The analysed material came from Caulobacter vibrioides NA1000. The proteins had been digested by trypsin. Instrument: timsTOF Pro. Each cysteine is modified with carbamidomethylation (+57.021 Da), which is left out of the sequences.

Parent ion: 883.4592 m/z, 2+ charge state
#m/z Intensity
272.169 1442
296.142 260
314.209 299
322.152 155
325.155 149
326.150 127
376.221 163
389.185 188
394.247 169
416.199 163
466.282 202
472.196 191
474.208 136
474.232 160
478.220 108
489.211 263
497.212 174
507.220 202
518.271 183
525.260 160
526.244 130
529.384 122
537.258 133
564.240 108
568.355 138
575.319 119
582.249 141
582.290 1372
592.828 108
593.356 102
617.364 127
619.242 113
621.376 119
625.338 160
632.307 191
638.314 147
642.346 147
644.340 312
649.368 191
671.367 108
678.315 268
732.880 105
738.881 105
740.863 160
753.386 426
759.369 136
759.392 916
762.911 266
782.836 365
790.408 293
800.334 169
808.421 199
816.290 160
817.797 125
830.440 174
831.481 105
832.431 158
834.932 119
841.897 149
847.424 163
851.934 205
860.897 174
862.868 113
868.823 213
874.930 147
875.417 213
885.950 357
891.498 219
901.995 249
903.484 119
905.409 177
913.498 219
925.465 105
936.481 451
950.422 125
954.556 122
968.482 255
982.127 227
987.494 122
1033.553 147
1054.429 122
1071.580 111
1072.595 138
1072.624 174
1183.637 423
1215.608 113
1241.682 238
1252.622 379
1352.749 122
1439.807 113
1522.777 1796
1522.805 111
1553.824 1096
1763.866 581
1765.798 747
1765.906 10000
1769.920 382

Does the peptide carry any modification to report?
No reportable modification.

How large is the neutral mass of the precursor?
Using (m/z − 1.00728) × 2, the mass is 1764.904 Da.

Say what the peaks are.
y5 575.319, y7 759.392, y8 830.440, y11 1071.580, y12(2+) 592.828, y13 1241.682, y16 1553.824, y17(2+) 834.932, b6 582.249, b8 808.421, b10 936.481, y6-H2O 644.340, b5-H2O 507.220, b6-H2O 564.240, b7-NH3 678.315, b8-H2O 790.408, b9-H2O 847.424, precursor-NH3(2+) 874.930, precursor 1765.906

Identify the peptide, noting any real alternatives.
1. PDPSQGLLGAAPSDVVSR | 99%

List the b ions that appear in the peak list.
b6, b8 and b10.

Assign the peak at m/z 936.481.
Assignment for m/z 936.481: b10, i.e. the first 10 residues (PDPSQGLLGA), charge 1+.

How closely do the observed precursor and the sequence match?
The theoretical m/z is 883.4576, which gives an error of +1.8 ppm.